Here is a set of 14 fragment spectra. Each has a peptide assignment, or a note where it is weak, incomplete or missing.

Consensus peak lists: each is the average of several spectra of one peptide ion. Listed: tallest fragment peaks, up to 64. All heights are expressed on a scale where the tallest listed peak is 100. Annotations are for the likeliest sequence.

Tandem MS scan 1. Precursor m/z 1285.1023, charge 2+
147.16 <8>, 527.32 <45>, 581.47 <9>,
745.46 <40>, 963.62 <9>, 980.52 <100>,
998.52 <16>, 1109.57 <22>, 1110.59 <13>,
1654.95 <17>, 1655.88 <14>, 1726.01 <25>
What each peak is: 980.52: y9; 527.32: y5; 745.46: b7; 1726.01: y16; 1109.57: y10; 1654.95: y15; 998.52: b10-H2O; 1655.88: y15 isotope; 1110.59: y10 isotope; 963.62: y9-NH3; 147.16: y1
Best candidate: PSESQTDVATMEALEPQIDAPPDK (high, 90%)

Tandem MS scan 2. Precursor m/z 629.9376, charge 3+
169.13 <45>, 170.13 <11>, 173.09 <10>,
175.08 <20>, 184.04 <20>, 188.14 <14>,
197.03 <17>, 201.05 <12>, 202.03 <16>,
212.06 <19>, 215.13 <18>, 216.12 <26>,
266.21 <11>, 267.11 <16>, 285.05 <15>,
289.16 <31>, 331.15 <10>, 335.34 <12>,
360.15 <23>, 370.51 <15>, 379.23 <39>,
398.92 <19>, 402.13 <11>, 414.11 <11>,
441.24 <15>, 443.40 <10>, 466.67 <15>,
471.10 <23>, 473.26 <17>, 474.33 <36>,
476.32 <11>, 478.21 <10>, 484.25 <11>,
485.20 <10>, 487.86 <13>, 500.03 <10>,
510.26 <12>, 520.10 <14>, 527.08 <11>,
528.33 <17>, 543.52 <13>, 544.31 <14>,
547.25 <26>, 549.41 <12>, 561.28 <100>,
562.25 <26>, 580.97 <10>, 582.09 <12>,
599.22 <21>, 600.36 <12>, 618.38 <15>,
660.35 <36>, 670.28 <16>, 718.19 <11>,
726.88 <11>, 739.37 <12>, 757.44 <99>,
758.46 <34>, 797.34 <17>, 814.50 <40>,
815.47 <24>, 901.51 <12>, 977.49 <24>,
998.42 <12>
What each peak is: 561.28: y6; 757.44: y8; 814.50: y9; 379.23: y8++; 474.33: y5; 660.35: y7; 758.46: y8 isotope; 289.16: y3; 216.12: b2; 547.25: b6-NH3; 562.25: y6 isotope; 815.47: y9 isotope; 360.15: y4; 175.08: y1; 215.13: y2-NH3; 188.14: a2; 739.37: y8-H2O; 901.51: y10
Best candidate: NTSFGGAAS(+79.97)NSGPVSNAGGR (moderate, 65%) / NTS(+79.97)FGGAASNSGPVSNAGGR (very low, 30%)
The fragments leave the site open.

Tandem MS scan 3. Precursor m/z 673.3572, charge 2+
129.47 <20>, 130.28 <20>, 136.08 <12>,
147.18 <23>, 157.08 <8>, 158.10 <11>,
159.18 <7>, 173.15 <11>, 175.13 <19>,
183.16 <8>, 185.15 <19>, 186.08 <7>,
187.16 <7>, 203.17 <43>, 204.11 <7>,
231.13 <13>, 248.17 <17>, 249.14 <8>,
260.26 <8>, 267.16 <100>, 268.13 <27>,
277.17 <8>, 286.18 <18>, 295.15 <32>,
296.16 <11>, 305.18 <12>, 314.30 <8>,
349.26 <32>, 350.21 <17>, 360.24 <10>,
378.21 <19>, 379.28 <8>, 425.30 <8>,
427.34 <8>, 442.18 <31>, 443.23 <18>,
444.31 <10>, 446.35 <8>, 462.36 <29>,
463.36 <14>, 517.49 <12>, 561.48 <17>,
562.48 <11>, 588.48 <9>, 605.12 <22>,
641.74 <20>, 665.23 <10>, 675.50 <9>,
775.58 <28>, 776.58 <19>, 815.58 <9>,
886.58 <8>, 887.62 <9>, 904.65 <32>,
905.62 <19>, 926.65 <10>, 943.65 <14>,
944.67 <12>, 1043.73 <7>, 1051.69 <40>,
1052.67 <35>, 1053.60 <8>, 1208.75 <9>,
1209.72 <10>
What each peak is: 267.16: a2; 1051.69: y9; 904.65: y8; 295.15: b2; 349.26: y3; 442.18: b3; 462.36: y4; 775.58: y7; 147.18: y1; 905.62: y8 isotope; 561.48: y5; 248.17: y2; 887.62: y8-NH3; 277.17: b2-H2O; 425.30: b3-NH3; 886.58: y8-H2O
Best candidate: M(+15.99)FFETLVLTTK (very high, 99%)

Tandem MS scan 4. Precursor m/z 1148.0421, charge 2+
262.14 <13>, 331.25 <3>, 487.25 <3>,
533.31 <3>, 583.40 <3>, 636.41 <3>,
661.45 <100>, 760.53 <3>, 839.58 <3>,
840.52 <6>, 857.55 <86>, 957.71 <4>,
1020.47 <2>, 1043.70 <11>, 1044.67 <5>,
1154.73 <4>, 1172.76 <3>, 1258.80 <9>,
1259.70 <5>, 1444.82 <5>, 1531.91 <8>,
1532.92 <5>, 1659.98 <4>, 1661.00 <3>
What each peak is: 661.45: y6; 857.55: y8; 262.14: b2; 1043.70: y10; 1258.80: y12; 1531.91: y15; 840.52: y8-NH3; 1259.70: y12 isotope; 1044.67: y10 isotope; 1532.92: y15 isotope; 1444.82: y14; 1154.73: y11-NH3; 1659.98: y16; 760.53: y7; 1661.00: y16 isotope; 839.58: y8-H2O; 636.41: b6; 331.25: b3-H2O; 1020.47: b10-NH3
Best candidate: M(+15.99)NSSSLQSDASQSVPVPTTTNK (high, 90%)

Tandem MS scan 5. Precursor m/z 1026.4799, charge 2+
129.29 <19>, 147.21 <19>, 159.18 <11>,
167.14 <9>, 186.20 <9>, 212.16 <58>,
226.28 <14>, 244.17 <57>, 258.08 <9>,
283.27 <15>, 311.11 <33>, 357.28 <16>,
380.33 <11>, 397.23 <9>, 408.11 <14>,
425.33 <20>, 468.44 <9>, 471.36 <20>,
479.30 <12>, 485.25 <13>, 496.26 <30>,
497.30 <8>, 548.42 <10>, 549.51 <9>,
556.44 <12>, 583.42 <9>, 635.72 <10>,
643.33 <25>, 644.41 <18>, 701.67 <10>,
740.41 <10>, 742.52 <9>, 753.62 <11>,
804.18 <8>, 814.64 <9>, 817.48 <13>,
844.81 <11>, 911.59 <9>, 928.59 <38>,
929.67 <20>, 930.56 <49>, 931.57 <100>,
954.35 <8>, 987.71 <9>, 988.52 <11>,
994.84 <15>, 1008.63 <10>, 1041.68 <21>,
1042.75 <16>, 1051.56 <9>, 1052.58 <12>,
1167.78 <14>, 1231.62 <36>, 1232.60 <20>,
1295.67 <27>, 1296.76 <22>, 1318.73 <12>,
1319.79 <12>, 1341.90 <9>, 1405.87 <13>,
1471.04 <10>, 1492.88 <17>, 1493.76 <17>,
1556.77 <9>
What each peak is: 212.16: b2; 244.17: y2; 311.11: b3; 496.26: b5; 1295.67: y13; 1296.76: y13 isotope; 425.33: b4; 147.21: y1; 357.28: y3; 283.27: a3; 226.28: y2-H2O; 485.25: y5; 817.48: y9; 556.44: y6; 479.30: b5-NH3; 740.41: b8-NH3; 583.42: b6; 1051.56: y11; 742.52: y8-H2O; 814.64: y17++; 1556.77: y16; 397.23: a4; 497.30: b5 isotope
Best candidate: PNVNASSSPFSM(+15.99)GGM(+15.99)AGALPK (very high, 99%)

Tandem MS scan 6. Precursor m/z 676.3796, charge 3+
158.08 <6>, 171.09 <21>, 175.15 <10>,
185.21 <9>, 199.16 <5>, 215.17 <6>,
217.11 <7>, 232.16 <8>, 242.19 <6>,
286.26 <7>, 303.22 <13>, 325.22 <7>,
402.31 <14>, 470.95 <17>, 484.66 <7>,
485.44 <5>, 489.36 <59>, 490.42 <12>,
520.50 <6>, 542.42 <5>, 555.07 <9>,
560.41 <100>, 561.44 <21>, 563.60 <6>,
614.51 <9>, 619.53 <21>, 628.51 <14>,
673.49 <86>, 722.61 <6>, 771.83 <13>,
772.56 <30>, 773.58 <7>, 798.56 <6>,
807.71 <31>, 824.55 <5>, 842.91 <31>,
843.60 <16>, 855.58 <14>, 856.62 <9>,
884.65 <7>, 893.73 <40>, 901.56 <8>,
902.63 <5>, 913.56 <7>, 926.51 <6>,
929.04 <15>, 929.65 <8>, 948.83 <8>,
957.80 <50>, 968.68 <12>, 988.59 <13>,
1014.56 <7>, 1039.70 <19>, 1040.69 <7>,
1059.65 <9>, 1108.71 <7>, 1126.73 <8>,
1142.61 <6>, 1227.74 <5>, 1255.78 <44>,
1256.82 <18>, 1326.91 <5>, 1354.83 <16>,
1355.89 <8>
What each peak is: 560.41: y6; 673.49: y7; 489.36: y5; 957.80: y20++; 1255.78: b13; 893.73: y18++; 807.71: y16++; 842.91: y17++; 772.56: y8; 171.09: b2; 561.44: y6 isotope; 619.53: b13-H2O++; 1039.70: b11; 1256.82: b13 isotope; 1354.83: b14; 929.04: y19++; 628.51: b13++; 402.31: y4; 855.58: b9; 771.83: y15++; 303.22: y3; 988.59: y10; 490.42: y5 isotope; 968.68: b10; 175.15: y1; 555.07: b12-H2O++; 856.62: b9 isotope; 1059.65: y11; 948.83: y20-H2O++; 1126.73: b12; 232.16: y2; 901.56: y9; 1355.89: b14 isotope; 286.26: y3-NH3; 1108.71: b12-H2O; 325.22: b4-H2O; 773.58: y8 isotope; 1040.69: b11 isotope; 242.19: b3; 520.50: b11++; 798.56: y16-H2O++; 215.17: y2-NH3; 902.63: y9 isotope; 542.42: y6-H2O
Best candidate: LGATAAVRDIASEVLASVAGR (very high, 99%)

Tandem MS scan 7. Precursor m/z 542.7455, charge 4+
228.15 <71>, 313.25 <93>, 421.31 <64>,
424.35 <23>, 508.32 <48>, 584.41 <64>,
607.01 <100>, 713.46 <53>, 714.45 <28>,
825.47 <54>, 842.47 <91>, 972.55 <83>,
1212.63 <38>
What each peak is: 607.01: y10++; 842.47: y6; 584.41: y4; 421.31: y3; 825.47: y6-NH3; 713.46: y5; 508.32: b5-H2O; 1212.63: y10; 714.45: y5 isotope
Best candidate: PLAEDMDPSAGIEEEYHHK (high, 90%)

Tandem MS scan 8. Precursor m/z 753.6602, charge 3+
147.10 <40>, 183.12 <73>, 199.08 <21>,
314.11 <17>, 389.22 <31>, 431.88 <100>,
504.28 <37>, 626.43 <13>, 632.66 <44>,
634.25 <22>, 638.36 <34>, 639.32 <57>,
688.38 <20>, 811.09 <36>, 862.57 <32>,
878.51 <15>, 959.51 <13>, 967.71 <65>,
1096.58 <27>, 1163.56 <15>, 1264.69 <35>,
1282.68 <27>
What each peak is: 431.88: y8++; 967.71: y18-H3PO4++; 639.32: b5; 632.66: y12++; 147.10: y1; 504.28: y5; 811.09: y15++; 1264.69: y12; 862.57: y8; 389.22: y4; 1096.58: b9; 1282.68: b11; 314.11: y3-H2O; 878.51: b15++; 1163.56: y11
Best candidate: QVDS(+79.97)EDIKTDADTKEDGNAK (high, 90%)

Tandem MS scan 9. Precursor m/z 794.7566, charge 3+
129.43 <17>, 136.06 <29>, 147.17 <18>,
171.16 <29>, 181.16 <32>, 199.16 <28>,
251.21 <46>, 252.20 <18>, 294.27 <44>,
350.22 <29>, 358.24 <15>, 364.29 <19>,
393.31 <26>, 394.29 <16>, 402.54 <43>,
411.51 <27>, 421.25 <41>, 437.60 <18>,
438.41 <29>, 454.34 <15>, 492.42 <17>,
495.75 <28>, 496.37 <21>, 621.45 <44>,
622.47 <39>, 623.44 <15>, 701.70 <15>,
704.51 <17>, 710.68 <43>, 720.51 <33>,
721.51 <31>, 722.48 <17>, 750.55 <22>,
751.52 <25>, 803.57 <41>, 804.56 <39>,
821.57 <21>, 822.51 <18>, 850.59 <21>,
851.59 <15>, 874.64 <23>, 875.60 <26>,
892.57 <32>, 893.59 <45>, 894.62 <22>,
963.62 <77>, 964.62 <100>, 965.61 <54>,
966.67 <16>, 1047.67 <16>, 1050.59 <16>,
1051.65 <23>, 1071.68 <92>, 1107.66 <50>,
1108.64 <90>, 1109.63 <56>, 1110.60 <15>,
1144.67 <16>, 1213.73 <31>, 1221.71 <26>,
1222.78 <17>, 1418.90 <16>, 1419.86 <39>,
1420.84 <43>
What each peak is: 964.62: y8; 1108.64: y10; 963.62: b10; 1109.63: y10 isotope; 965.61: y8 isotope; 251.21: b2; 294.27: y2; 621.45: y5 or b6; 710.68: y13++; 1420.84: y13 isotope; 421.25: b4; 1419.86: y13; 720.51: b7; 892.57: b9; 411.51: b8++; 393.31: y3; 1221.71: y11; 1051.65: y9; 874.64: b9-H2O; 750.55: y6; 821.57: b8; 364.29: b3; 147.17: y1; 1222.78: y11 isotope; 492.42: y4; 1418.90: b15
Best candidate: LHLGEAVTAAPTIGSN(+0.98)VEEVVFK (very high, 99%)

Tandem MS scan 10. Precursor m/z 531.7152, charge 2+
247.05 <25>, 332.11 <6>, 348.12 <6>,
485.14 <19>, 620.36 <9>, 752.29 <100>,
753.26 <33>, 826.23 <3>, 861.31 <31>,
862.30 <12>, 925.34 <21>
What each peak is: 247.05: b2; 485.14: y3; 348.12: b3
Best candidate: M(+15.99)VTDDYM(+15.99)R (high, 90%)

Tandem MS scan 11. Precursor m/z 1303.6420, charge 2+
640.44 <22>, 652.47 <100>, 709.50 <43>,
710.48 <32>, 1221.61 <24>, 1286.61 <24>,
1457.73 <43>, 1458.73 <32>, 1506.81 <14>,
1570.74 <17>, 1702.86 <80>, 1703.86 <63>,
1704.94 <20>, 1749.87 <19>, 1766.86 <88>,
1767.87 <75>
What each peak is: 1766.86: y17; 1767.87: y17 isotope; 709.50: b7-H2O; 1457.73: y14; 1458.73: y14 isotope; 640.44: b6; 1749.87: y17-NH3; 1570.74: y15
Best candidate: LINEAVSIPVIGDGDNGYGNSM(+15.99)NIK (low, 60%)

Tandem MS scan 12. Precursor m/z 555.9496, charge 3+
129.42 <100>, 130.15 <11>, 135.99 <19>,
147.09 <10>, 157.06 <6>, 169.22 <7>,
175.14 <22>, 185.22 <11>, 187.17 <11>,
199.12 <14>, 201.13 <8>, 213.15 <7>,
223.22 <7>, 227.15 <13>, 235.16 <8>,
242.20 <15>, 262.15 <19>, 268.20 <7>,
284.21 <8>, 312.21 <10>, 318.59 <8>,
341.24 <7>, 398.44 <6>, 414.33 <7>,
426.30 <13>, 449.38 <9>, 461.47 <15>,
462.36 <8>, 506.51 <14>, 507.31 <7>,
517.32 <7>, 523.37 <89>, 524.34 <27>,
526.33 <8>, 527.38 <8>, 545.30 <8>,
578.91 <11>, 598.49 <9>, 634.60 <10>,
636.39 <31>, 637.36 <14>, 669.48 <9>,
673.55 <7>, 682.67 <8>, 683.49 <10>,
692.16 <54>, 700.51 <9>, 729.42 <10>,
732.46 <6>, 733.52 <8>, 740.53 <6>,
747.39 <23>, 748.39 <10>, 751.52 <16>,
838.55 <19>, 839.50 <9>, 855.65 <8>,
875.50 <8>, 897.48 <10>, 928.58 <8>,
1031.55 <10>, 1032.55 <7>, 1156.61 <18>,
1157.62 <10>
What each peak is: 523.37: y4; 692.16: y13++; 636.39: y5; 524.34: y4 isotope; 175.14: y1; 838.55: y7; 1156.61: y11; 751.52: y6; 637.36: y5 isotope; 426.30: y3; 578.91: y11++; 1157.62: y11 isotope; 634.60: y12-H2O++; 897.48: b9-H2O; 312.21: y2; 449.38: b9-H2O++; 839.50: y7 isotope; 733.52: y6-H2O; 341.24: b7++
Best candidate: (+42.01)-LKPEGGGFSDLPNHR (moderate, 70%) / LK(+42.01)PEGGGFSDLPNHR (very low, 30%)
The fragments leave the site open.

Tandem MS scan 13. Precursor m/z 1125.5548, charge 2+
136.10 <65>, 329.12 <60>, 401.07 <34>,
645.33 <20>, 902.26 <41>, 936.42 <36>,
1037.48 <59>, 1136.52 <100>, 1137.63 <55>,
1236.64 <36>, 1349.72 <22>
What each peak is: 1136.52: y10; 1037.48: y9; 1137.63: y10 isotope; 902.26: b9; 936.42: y8; 401.07: b4
Best candidate: LGDDGEGEELVVTSLDVFEVK (high, 90%)

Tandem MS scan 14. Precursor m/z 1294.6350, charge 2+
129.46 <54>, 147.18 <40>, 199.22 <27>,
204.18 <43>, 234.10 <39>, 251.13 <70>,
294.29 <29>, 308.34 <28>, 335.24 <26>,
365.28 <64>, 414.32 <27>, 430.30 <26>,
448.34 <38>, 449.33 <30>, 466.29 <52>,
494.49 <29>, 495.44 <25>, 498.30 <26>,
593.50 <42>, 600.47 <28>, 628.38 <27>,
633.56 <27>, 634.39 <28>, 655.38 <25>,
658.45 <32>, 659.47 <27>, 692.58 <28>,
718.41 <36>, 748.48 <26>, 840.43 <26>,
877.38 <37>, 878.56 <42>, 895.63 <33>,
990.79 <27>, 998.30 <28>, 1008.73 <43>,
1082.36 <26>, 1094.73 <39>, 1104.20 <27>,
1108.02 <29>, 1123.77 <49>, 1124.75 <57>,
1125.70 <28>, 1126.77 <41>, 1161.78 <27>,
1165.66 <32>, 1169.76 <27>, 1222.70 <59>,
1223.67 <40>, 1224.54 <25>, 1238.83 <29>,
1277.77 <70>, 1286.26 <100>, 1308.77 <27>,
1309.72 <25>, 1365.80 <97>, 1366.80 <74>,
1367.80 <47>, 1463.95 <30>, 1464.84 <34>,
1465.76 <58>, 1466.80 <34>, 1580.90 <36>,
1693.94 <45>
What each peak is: 251.13: b2; 365.28: y3 or b4; 1222.70: b12; 1465.76: y15; 466.29: b5; 1123.77: b11; 1693.94: y17; 1008.73: b10; 878.56: y8; 593.50: y5; 147.18: y1; 1223.67: b12 isotope; 1094.73: y10; 448.34: b5-H2O; 1580.90: y16; 1466.80: y15 isotope; 895.63: b9; 1165.66: y11; 494.49: y4; 294.29: y2; 634.39: b7; 308.34: b3; 692.58: y6; 1308.77: a14; 1169.76: y24++; 748.48: b8; 655.38: y13++; 1309.72: y13
Best candidate: LHGGTPANFLDVGGSASEGQ(+0.98)VVEAFK (very high, 99%)

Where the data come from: Taxonomy: Zea mays. Fragmentation by HCD. Fragment m/z values are accurate only to about 0.5.